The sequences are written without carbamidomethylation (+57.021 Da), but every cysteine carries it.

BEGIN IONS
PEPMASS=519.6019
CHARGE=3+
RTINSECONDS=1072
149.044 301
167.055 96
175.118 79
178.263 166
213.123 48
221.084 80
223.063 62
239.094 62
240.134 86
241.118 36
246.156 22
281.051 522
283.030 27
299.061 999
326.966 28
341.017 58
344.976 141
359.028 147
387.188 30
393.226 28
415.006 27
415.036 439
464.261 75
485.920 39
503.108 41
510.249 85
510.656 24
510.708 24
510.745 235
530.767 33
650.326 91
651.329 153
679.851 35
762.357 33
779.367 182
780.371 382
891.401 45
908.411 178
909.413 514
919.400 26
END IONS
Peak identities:
mz,ion
175.118,y1 +R
530.767,y9^2
679.851,y12^2 +AVQ
485.920,y13^3 +P
Suggested sequence: TPAVQPQHSHEAVR
Conf.: tentative, 60%
Measured neutral mass: 1555.784 Da
Likely co-fragmented peptide: KEEGEAFAR/2 at m/z 518.76, with y2 246.156, b3 387.188, y3 393.226, y4 464.261, y6 650.326, y7 779.367, y8 908.411

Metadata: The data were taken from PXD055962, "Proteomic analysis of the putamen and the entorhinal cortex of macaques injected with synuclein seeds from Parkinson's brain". Sample details: organism: Papio (baboon). Peptides were generated by digestion with trypsin. Instrument used: Orbitrap Fusion Lumos. Fragmentation used: HCD.